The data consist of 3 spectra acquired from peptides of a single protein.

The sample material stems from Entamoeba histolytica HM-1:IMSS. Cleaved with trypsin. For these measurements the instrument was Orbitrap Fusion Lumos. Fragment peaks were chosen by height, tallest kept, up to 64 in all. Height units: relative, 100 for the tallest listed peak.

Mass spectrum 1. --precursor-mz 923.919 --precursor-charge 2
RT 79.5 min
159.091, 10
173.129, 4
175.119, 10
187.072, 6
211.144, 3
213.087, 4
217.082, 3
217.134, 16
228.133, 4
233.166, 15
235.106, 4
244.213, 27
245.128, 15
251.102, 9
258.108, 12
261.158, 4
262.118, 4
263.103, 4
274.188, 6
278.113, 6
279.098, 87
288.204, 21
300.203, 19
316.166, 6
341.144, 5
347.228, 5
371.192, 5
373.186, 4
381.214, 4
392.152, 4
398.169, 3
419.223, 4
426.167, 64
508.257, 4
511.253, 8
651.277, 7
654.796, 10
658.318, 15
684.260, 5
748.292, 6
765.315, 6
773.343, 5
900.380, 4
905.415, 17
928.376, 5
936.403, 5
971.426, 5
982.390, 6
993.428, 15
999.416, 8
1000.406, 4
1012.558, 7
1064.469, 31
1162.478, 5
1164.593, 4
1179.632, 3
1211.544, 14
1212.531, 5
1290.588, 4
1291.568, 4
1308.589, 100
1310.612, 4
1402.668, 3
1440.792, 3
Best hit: YDFIPFAGYDNYAYK (prob. 99%)
Peak annotations:
159.091, 10 (n/a)
173.129, 4 (n/a)
175.119, 10 (n/a)
187.072, 6 (n/a)
211.144, 3 (int IP)
213.087, 4 (n/a)
217.082, 3 (n/a)
217.134, 16 (int PF-CO)
228.133, 4 (n/a)
233.166, 15 (int FI-CO)
235.106, 4 (int YA)
244.213, 27 (n/a)
245.128, 15 (int PF)
251.102, 9 (a2)
258.108, 12 (n/a)
261.158, 4 (int FI)
262.118, 4 (n/a)
263.103, 4 (int DF)
274.188, 6 (n/a)
278.113, 6 (int NY)
279.098, 87 (b2)
288.204, 21 (n/a)
300.203, 19 (n/a)
316.166, 6 (int PFA)
341.144, 5 (n/a)
347.228, 5 (n/a)
371.192, 5 (n/a)
373.186, 4 (int PFAG)
381.214, 4 (y3)
392.152, 4 (n/a)
398.169, 3 (a3)
419.223, 4 (n/a)
426.167, 64 (b3)
508.257, 4 (n/a)
511.253, 8 (n/a)
651.277, 7 (int PFAGYD)
654.796, 10 (y11(2+))
658.318, 15 (y5)
684.260, 5 (n/a)
748.292, 6 (n/a)
765.315, 6 (n/a)
773.343, 5 (y6)
900.380, 4 (n/a)
905.415, 17 (n/a)
928.376, 5 (n/a)
936.403, 5 (y7)
971.426, 5 (n/a)
982.390, 6 (n/a)
993.428, 15 (y8)
999.416, 8 (n/a)
1000.406, 4 (n/a)
1012.558, 7 (n/a)
1064.469, 31 (y9)
1162.478, 5 (n/a)
1164.593, 4 (n/a)
1179.632, 3 (n/a)
1211.544, 14 (y10)
1212.531, 5 (n/a)
1290.588, 4 (y11-H2O)
1291.568, 4 (y11-NH3)
1308.589, 100 (y11)
1310.612, 4 (n/a)
1402.668, 3 (n/a)
1440.792, 3 (n/a)

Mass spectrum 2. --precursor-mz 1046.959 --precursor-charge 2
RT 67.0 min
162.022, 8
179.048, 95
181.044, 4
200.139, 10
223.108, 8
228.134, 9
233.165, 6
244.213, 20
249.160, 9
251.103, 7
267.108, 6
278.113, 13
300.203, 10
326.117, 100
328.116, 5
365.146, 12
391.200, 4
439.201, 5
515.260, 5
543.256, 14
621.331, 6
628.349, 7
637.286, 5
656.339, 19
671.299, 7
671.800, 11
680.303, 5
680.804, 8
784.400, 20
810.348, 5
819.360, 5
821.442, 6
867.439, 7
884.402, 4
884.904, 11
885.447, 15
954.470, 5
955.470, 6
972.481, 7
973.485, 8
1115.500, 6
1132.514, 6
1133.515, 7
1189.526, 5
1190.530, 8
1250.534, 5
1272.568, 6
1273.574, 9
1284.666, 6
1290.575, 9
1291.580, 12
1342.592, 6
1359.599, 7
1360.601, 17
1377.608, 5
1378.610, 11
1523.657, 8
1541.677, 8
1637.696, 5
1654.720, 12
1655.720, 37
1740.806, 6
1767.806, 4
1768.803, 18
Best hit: YIEHLQTSC[Carbamidomethyl]GTSYNIFC[Carbamidomethyl] (prob. 99%)
Peak annotations:
162.022, 8 (n/a)
179.048, 95 (y1)
181.044, 4 (n/a)
200.139, 10 (int NI-CO)
223.108, 8 (int SY-CO)
228.134, 9 (int NI)
233.165, 6 (n/a)
244.213, 20 (n/a)
249.160, 9 (a2)
251.103, 7 (int SY)
267.108, 6 (int EH)
278.113, 13 (int YN)
300.203, 10 (n/a)
326.117, 100 (y2)
328.116, 5 (n/a)
365.146, 12 (int SYN)
391.200, 4 (int YNI)
439.201, 5 (y3)
515.260, 5 (a4)
543.256, 14 (b4)
621.331, 6 (n/a)
628.349, 7 (a5)
637.286, 5 (n/a)
656.339, 19 (b5)
671.299, 7 (n/a)
671.800, 11 (n/a)
680.303, 5 (b12-H2O(2+))
680.804, 8 (b12-H2O(2+) iso1)
784.400, 20 (b6)
810.348, 5 (n/a)
819.360, 5 (n/a)
821.442, 6 (n/a)
867.439, 7 (b7-H2O)
884.402, 4 (b15(2+))
884.904, 11 (n/a)
885.447, 15 (b7)
954.470, 5 (b8-H2O)
955.470, 6 (n/a)
972.481, 7 (b8)
973.485, 8 (b8 iso1)
1115.500, 6 (n/a)
1132.514, 6 (b9)
1133.515, 7 (b9 iso1)
1189.526, 5 (b10)
1190.530, 8 (n/a)
1250.534, 5 (n/a)
1272.568, 6 (b11-H2O)
1273.574, 9 (n/a)
1284.666, 6 (n/a)
1290.575, 9 (b11)
1291.580, 12 (b11 iso1)
1342.592, 6 (n/a)
1359.599, 7 (b12-H2O)
1360.601, 17 (n/a)
1377.608, 5 (b12)
1378.610, 11 (n/a)
1523.657, 8 (b13-NH3)
1541.677, 8 (n/a)
1637.696, 5 (b14-NH3)
1654.720, 12 (b14)
1655.720, 37 (n/a)
1740.806, 6 (n/a)
1767.806, 4 (b15)
1768.803, 18 (n/a)

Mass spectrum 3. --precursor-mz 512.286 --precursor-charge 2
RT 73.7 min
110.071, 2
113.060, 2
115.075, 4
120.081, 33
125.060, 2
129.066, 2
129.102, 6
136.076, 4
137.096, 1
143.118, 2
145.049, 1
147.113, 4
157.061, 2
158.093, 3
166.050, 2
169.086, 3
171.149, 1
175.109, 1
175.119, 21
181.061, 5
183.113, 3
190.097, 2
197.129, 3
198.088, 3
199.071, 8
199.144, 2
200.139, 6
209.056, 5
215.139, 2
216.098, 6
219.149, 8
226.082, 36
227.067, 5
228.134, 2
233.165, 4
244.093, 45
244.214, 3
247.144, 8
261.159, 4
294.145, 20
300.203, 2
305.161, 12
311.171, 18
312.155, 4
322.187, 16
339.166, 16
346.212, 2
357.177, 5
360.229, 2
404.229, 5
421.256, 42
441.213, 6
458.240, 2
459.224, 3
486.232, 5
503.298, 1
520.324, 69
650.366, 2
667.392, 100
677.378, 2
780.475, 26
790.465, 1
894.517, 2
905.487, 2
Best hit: ENIFVVFR (prob. 99%)
Peak annotations:
110.071, 2 (n/a)
113.060, 2 (n/a)
115.075, 4 (n/a)
120.081, 33 (immonium F)
125.060, 2 (n/a)
129.066, 2 (n/a)
129.102, 6 (n/a)
136.076, 4 (n/a)
137.096, 1 (n/a)
143.118, 2 (n/a)
145.049, 1 (n/a)
147.113, 4 (n/a)
157.061, 2 (n/a)
158.093, 3 (y1-NH3)
166.050, 2 (n/a)
169.086, 3 (n/a)
171.149, 1 (int VV-CO)
175.109, 1 (n/a)
175.119, 21 (y1)
181.061, 5 (n/a)
183.113, 3 (n/a)
190.097, 2 (n/a)
197.129, 3 (n/a)
198.088, 3 (n/a)
199.071, 8 (n/a)
199.144, 2 (int VV)
200.139, 6 (int NI-CO)
209.056, 5 (n/a)
215.139, 2 (n/a)
216.098, 6 (a2)
219.149, 8 (int FV-CO)
226.082, 36 (b2-H2O)
227.067, 5 (b2-NH3)
228.134, 2 (int NI)
233.165, 4 (int IF-CO)
244.093, 45 (b2)
244.214, 3 (n/a)
247.144, 8 (int FV)
261.159, 4 (int IF)
294.145, 20 (n/a)
300.203, 2 (n/a)
305.161, 12 (y2-NH3)
311.171, 18 (n/a)
312.155, 4 (n/a)
322.187, 16 (y2)
339.166, 16 (b3-H2O)
346.212, 2 (int FVV)
357.177, 5 (b3)
360.229, 2 (int IFV)
404.229, 5 (y3-NH3)
421.256, 42 (y3)
441.213, 6 (n/a)
458.240, 2 (n/a)
459.224, 3 (n/a)
486.232, 5 (b4-H2O)
503.298, 1 (y4-NH3)
520.324, 69 (y4)
650.366, 2 (y5-NH3)
667.392, 100 (y5)
677.378, 2 (n/a)
780.475, 26 (y6)
790.465, 1 (n/a)
894.517, 2 (y7)
905.487, 2 (n/a)

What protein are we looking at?
N-acetylmuraminidase (EHI_014400, C4LXS4).

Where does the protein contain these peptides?
ENIFVVFR (71-78), YDFIPFAGYDNYAYK (179-193), YIEHLQTSCGTSYNIFC (194-210).

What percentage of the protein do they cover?
40 of 210 residues covered (19%).